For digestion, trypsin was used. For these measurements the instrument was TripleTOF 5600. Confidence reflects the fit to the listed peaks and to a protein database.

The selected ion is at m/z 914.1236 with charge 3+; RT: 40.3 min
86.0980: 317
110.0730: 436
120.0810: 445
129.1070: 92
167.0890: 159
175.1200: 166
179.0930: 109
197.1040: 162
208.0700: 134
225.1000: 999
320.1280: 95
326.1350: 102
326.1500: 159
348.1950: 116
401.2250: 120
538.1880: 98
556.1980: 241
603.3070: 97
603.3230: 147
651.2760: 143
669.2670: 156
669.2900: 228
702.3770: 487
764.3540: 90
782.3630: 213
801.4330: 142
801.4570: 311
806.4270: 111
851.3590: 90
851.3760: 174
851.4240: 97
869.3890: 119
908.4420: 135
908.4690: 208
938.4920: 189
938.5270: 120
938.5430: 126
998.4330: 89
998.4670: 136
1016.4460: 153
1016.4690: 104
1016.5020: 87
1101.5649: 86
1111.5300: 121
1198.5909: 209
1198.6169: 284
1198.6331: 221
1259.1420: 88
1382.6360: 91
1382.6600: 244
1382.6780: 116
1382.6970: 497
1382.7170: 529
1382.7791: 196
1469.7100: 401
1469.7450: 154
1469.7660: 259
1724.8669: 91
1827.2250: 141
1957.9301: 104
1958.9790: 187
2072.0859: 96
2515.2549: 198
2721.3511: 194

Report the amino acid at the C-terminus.
R (arginine).

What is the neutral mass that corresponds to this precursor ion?
2739.349 Da; that is (m/z − 1.00728) times 3.

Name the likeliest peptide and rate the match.
SHTDDLLSFIAASPSPYHVVASAAQR (prob. 0.99)

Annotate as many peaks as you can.
86.10: immonium L/I
110.07: immonium H
120.08: immonium F
175.12: y1
197.10: a2
225.10: b2
326.14: b6-H2O^2
326.15: b3
401.23: y8^2
538.19: b5-H2O
556.20: b5
603.32: y6
651.28: b6-H2O
669.29: b6
702.38: y7
764.35: b7-H2O
782.36: b7
801.46: y8
806.43: y16^2
851.38: b8-H2O
869.39: b8
908.44: precursor-NH3^3
938.53: y9
998.47: b9-H2O
1016.47: b9
1101.56: y10
1111.53: b10-H2O
1198.63: y11
1382.72: y13
1469.75: y14
1958.98: y19
2072.09: y20

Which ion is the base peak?
The peak at m/z 225.1000 comes from b2, that is, the first 2 residues (SH), charge 1+.

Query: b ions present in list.
b2, b3, b5, b6, b7, b8 and b9.

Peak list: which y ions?
y1, y6, y7, y8, y9, y10, y11, y13, y14, y16, y19 and y20.